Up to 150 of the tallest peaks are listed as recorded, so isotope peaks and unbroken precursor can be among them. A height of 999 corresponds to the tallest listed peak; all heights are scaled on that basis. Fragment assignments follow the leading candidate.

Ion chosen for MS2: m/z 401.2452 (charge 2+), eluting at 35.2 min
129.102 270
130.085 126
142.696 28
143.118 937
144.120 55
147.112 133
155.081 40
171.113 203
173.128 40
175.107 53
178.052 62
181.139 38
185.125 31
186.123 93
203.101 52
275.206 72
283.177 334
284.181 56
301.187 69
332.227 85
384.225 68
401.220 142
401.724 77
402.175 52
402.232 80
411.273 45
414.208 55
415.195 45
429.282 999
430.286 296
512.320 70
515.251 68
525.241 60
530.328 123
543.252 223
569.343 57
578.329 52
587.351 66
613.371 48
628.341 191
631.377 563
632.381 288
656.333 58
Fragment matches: 147.112 [y(1) +K], 275.206 [y(2) +K], 332.227 [y(3) +G], 429.282 [y(4) +P], 530.328 [y(5) +T], 631.377 [y(6) +T], 171.113 [b(2) +AV], 129.102 [y(1)-H2O], 130.085 [y(1)-NH3], 411.273 [y(4)-H2O], 512.320 [y(5)-H2O], 613.371 [y(6)-H2O], 143.118 [a(2)], 155.081 [internal-PG], 175.107 [internal-TT-CO], 186.123 [internal-GK], 203.101 [internal-TT], 283.177 [internal-PGK], 384.225 [internal-TPGK], 144.120 [a(2) iso1], 284.181 [internal-PGK iso1], 430.286 [y(4) iso1], 632.381 [y(6) iso1]
Top candidate: AVTTPGKK
Conf.: almost certain
Modifications: none
Precursor mass error: +0.3 ppm
Matched intensity: 77%
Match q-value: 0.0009
Protein: Nucleolin (NCL, P19338)
Position in protein: 103-110
Protein's organism: Homo sapiens
Observed mass: 800.476 Da
Residues whose order the peaks leave open: A1-V2

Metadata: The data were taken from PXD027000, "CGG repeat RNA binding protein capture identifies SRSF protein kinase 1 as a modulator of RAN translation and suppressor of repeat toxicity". Origin (species): Homo sapiens. The sample: strain: HEK293T; material: cells; extract: FLAG pull-down of PP7-tagged RNA. The protease used was trypsin. Mass spectrometer: Orbitrap Fusion. Fragmentation method: HCD.